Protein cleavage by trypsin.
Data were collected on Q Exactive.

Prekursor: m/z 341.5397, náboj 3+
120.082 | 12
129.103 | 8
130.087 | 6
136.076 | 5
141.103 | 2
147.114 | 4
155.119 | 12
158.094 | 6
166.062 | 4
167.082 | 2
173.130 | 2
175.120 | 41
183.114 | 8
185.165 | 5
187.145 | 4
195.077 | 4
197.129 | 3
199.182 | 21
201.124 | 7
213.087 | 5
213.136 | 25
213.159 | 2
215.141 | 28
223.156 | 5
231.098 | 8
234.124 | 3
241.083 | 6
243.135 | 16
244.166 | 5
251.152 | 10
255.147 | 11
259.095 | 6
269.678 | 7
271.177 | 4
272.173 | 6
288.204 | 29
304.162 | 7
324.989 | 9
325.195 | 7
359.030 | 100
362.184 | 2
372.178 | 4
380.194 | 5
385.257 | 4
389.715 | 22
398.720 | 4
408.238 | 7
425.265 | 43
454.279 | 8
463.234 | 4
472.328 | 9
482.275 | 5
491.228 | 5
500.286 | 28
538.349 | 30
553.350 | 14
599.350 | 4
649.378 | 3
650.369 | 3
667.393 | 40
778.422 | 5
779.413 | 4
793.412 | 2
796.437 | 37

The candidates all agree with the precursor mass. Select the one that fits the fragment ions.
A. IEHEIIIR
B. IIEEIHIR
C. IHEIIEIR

B, which is IIEEIHIR. How many b and y ions does each candidate match? 4 for A, 9 for B and 4 for C.

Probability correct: 99%
Assigned peaks: y1-NH3 at 158.09; y1 at 175.12; a2 at 199.18; y3++ at 213.14; IE-CO internal at 215.14; IH-CO internal at 223.16; EE-CO internal at 231.10; EE-H2O internal at 241.08; IE internal at 243.14; IH internal at 251.15; EE internal at 259.10; y4++ at 269.68; y2-NH3 at 271.18; y2 at 288.20; y5-H2O++ at 325.20; EIH-H2O internal at 362.18; IEE internal at 372.18; EIH internal at 380.19; y6-H2O++ at 389.72; y6++ at 398.72; y3-NH3 at 408.24; y3 at 425.27; y4 at 538.35; y5-H2O at 649.38; y5-NH3 at 650.37; y5 at 667.39; y6-H2O at 778.42; y6-NH3 at 779.41; y6 at 796.44